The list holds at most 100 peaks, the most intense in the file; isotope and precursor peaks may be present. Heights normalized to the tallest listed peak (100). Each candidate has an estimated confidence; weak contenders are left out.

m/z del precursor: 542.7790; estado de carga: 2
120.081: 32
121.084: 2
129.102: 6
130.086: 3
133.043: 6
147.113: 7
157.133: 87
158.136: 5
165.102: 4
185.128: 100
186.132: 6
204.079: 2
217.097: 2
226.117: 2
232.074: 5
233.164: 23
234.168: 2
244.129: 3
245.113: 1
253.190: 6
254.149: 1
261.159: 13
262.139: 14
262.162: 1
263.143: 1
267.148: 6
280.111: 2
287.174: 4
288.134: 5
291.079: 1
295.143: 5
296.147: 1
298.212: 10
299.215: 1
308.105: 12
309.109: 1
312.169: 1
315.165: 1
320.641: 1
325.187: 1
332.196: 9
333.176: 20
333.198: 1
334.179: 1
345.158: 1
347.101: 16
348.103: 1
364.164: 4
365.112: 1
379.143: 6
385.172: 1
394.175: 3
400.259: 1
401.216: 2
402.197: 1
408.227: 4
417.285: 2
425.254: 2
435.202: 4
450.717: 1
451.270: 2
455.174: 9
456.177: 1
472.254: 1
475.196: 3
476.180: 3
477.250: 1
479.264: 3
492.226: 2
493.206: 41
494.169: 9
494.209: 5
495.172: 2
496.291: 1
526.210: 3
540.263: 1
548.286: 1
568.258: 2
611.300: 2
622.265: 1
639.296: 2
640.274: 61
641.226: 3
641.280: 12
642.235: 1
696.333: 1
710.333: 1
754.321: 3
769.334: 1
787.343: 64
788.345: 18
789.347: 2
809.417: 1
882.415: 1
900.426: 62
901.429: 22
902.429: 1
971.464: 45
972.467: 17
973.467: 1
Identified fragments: immonium F (120.081); immonium F M+1 (121.084); y1-H2O (129.102); y1-NH3 (130.086); immonium C(cam) (133.043); y1 (147.113); a2 (157.133); a2 M+1 (158.136); b2 (185.128); b2 M+1 (186.132); C(cam)A-CO internal (204.079); C(cam)A internal (232.074); LF-CO internal (233.164); LF-CO internal M+1 (234.168); y2-H2O (244.129); y2-NH3 (245.113); LF internal (261.159); y2 (262.139); LF internal M+1 (262.162); y2 M+1 (263.143); FF-CO internal (267.148); FC(cam)-CO internal (280.111); FF internal (295.143); FF internal M+1 (296.147); b3 (298.212); b3 M+1 (299.215); FC(cam) internal (308.105); FC(cam) internal M+1 (309.109); y3-H2O (315.165); y5^2 (320.641); ALF internal (332.196); y3 (333.176); ALF internal M+1 (333.198); y3 M+1 (334.179); C(cam)AD internal (347.101); C(cam)AD internal M+1 (348.103); FC(cam)A internal (379.143); y6-H2O^2 (385.172); y6^2 (394.175); LFF internal (408.227); y7^2 (450.717); FFC(cam) internal (455.174); FFC(cam) internal M+1 (456.177); y4-H2O (475.196); y4-NH3 (476.180); ALFF internal (479.264); y4 (493.206); FC(cam)AD internal (494.169); y4 M+1 (494.209); FC(cam)AD internal M+1 (495.172); FFC(cam)A internal (526.210); LFFC(cam) internal (568.258); y5-H2O (622.265); y5 (640.274); y5 M+1 (641.280); y6-H2O (769.334); y6 (787.343); y6 M+1 (788.345); y6 M+2 (789.347); y7-H2O (882.415); y7 (900.426); y7 M+1 (901.429); y7 M+2 (902.429); y8 (971.464); y8 M+1 (972.467); y8 M+2 (973.467)
Candidate: IALFFC(cam)ADK [0.99]
Modifications: carbamidomethylation on C6
Calculated monoisotopic mass: 1083.5423 Da
Mass error: +1.1 ppm
Intensity explained: 92%
Bonds covered: 8 of 8
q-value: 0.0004
Protein match: Lipocalin/cytosolic fatty-acid binding domain-containing protein (LOC100050100, A0A9L0RPN5)
Protein's organism: Equus caballus
Neutral mass: 1083.543 Da
Residues whose order the peaks leave open: none

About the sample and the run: The specimen is from Equus caballus. Recorded for this sample: material: pregnant mare serum gonadotropin product; product: company D. The proteins had been digested by trypsin. Instrument: Q Exactive.